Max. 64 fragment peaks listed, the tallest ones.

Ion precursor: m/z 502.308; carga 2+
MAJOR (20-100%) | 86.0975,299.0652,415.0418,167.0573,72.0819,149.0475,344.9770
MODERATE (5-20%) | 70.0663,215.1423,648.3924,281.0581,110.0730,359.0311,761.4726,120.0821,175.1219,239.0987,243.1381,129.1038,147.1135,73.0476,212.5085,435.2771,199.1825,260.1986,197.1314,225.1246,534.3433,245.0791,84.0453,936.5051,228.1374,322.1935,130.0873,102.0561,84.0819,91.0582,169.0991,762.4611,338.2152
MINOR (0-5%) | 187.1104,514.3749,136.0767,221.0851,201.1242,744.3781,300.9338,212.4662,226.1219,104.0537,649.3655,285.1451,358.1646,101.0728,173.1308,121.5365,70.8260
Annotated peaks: Imm-L/I 86.0975, Imm-V 72.0819, a2 215.1423, y5 648.3924, y6 761.4726, Imm-F 120.0821, y1 175.1219, b2 243.1381, y3 435.2771, b2-H2O 225.1246, y4 534.3433, Imm-E-H2O 84.0453, y2 322.1935, a1 102.0561, b3-H2O 338.2152
Call: ELLNVLFR (good)
Formula: C47H78N12O12; Share of listed intensity explained: 36%; Protein match: Myb-binding protein 1A (MYBBP1A, Q9BQG0); Protein positions: 1087-1094; Observed mass: 1002.601 Da; Order taken from the database: E1-L2

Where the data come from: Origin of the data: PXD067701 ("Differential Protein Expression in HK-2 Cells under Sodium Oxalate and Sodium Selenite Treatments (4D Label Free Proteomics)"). Sample source (organism): Homo sapiens. Recorded for this sample: strain: HK-2; material: cells. Digestion of the proteins employed trypsin. Setup: Q Exactive, HCD.